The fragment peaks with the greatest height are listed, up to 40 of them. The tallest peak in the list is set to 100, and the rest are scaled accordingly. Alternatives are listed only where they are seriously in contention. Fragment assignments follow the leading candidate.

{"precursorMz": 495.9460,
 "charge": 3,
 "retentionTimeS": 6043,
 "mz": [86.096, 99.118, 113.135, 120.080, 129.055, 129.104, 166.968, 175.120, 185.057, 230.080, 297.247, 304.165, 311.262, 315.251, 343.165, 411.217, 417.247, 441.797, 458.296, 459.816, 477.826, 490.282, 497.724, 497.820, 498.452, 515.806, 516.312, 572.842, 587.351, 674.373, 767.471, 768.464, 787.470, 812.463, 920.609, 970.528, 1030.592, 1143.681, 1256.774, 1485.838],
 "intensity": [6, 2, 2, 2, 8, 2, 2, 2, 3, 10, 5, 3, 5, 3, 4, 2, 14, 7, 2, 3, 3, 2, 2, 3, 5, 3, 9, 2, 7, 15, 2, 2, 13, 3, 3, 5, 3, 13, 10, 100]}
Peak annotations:
175.120 → y1
304.165 → y2
417.247 → y3
516.312 → y4
587.351 → y5
674.373 → y6
787.470 → y7
458.296 → y8(2+)
1030.592 → y9
515.806 → y9(2+)
1143.681 → y10
1256.774 → y11
230.080 → b2
343.165 → b3
812.463 → b7
970.528 → b9
490.282 → precursor-NH3(3+)
1485.838 → precursor
86.096 → imm L/I
Suggested sequence: DNLIDKLSAVLER
Conf.: 99%
Modifications: none
Molecular formula: C64H112N18O22
Calculated monoisotopic mass: 1484.8199 Da
Intensity explained: 77%
Bond coverage: 11 of 12
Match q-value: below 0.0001
Source protein: Alanine--tRNA ligase (alaS, Q3K892)
Location: 725-737
Taxon: Pseudomonas fluorescens
Stretches of unproven order: D1-N2

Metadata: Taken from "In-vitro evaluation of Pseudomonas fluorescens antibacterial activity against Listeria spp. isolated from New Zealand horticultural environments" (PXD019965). Organism(s): Pseudomonas fluorescens. The sample: material: cells; medium: BHI broth; time: 24 h growth; extract: whole-cell lysate, tryptic digest. Protease: trypsin. Note that the instrument was TripleTOF 6600.